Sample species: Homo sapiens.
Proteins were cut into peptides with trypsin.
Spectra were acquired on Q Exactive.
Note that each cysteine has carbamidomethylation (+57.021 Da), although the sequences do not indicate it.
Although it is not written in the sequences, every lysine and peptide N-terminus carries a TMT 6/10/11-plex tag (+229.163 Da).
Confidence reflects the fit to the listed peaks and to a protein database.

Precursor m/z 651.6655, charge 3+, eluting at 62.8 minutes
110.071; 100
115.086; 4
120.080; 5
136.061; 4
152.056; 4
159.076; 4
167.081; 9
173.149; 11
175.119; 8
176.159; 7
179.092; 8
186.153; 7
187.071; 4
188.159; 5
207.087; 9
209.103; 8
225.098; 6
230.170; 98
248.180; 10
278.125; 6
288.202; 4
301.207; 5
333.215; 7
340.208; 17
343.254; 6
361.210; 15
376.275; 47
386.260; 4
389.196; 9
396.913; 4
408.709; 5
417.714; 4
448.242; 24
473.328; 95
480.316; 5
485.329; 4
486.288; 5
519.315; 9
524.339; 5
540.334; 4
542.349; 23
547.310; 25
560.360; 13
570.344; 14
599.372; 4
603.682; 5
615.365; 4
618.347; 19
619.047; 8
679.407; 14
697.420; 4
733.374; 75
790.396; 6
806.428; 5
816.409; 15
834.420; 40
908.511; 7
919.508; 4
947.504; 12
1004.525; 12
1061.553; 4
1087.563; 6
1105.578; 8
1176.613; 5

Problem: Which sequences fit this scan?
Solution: MSVADTLGTAHS[Phospho]PK - 0.99

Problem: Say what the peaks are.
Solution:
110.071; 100 immonium H
115.086; 4 n/a
120.080; 5 n/a
136.061; 4 n/a
152.056; 4 n/a
159.076; 4 internal GT
167.081; 9 n/a
173.149; 11 n/a
175.119; 8 n/a
176.159; 7 n/a
179.092; 8 n/a
186.153; 7 n/a
187.071; 4 internal AD
188.159; 5 n/a
207.087; 9 n/a
209.103; 8 internal AH
225.098; 6 n/a
230.170; 98 cleaved tag
248.180; 10 n/a
278.125; 6 n/a
288.202; 4 n/a
301.207; 5 n/a
333.215; 7 a1
340.208; 17 y4-H3PO4^2
343.254; 6 n/a
361.210; 15 b1
376.275; 47 y1
386.260; 4 n/a
389.196; 9 y4^2
396.913; 4 n/a
408.709; 5 n/a
417.714; 4 n/a
448.242; 24 b2
473.328; 95 y2
480.316; 5 n/a
485.329; 4 n/a
486.288; 5 n/a
519.315; 9 a3
524.339; 5 n/a
540.334; 4 n/a
542.349; 23 y3-H3PO4
547.310; 25 b3
560.360; 13 n/a
570.344; 14 n/a
599.372; 4 n/a
603.682; 5 n/a
615.365; 4 n/a
618.347; 19 b4
619.047; 8 n/a
679.407; 14 y4-H3PO4
697.420; 4 n/a
733.374; 75 b5
790.396; 6 n/a
806.428; 5 a6
816.409; 15 b6-H2O
834.420; 40 b6
908.511; 7 y7-H3PO4
919.508; 4 a7
947.504; 12 b7
1004.525; 12 b8
1061.553; 4 n/a
1087.563; 6 b9-H2O
1105.578; 8 b9
1176.613; 5 b10

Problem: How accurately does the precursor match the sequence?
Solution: Taking 651.6687 as the calculated m/z, the error equals -5.0 ppm.

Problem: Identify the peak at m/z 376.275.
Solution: m/z 376.275, ion y1, the last residue (K), charge 1+.

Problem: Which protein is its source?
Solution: Probable E3 ubiquitin-protein ligase IRF2BPL (IRF2BPL, Q9H1B7), residues 628 to 641.

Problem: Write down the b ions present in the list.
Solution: b1, b2, b3, b4, b5, b6, b7, b8, b9 and b10.